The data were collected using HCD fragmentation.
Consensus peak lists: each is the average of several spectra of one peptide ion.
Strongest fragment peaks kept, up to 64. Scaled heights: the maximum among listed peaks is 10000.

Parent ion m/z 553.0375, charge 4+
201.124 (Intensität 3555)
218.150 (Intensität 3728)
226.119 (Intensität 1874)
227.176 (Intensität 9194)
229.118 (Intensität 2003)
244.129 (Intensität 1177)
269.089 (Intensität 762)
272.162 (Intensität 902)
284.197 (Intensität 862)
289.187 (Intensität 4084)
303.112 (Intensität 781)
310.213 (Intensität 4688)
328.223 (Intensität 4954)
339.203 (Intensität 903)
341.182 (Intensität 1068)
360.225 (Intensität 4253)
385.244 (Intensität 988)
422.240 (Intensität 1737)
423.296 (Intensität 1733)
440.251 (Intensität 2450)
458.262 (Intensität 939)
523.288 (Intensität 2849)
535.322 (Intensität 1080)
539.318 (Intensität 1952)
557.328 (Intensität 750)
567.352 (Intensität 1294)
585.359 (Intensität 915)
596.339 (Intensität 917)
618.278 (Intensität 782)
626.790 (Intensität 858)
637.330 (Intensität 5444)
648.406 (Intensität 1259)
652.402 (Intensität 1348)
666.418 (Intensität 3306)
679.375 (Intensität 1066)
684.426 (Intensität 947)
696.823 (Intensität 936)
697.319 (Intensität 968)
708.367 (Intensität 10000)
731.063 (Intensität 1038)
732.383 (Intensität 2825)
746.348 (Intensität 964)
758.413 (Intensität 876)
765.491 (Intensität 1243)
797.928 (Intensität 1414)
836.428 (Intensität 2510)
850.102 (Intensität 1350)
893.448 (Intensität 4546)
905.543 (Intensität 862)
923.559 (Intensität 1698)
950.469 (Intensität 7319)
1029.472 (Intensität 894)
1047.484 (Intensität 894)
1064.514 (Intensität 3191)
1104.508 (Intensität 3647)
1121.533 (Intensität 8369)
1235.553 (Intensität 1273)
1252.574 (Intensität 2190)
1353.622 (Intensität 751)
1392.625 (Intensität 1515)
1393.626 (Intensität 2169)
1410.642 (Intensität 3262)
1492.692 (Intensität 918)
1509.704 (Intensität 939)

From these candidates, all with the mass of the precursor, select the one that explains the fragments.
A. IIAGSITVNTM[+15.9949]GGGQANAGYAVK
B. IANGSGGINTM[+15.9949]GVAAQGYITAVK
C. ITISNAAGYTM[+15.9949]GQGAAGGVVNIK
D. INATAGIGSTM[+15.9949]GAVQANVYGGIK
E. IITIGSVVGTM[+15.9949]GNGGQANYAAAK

E; IITIGSVVGTM[+15.9949]GNGGQANYAAAK.

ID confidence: firm, 99%
Fragment ions:
218.15,y2 +AK
289.19,y3 +A
360.23,y4 +A
523.29,y5 +Y
637.33,y6 +N
708.37,y7 +A
836.43,y8 +Q
893.45,y9 +G
950.47,y10 +G
1064.51,y11 +N
1121.53,y12 +G
227.18,b2 +II
328.22,b3 +T
585.36,b6 +IGS
684.43,b7 +V
201.12,y2-NH3
272.16,y3-NH3
1047.48,y11-NH3
1104.51,y12-NH3
310.21,b3-H2O
423.30,b4-H2O
567.35,b6-H2O
666.42,b7-H2O
765.49,b8-H2O
923.56,b10-H2O
226.12,int. GSV-H2O
244.13,int. GSV
385.24,int. ITIG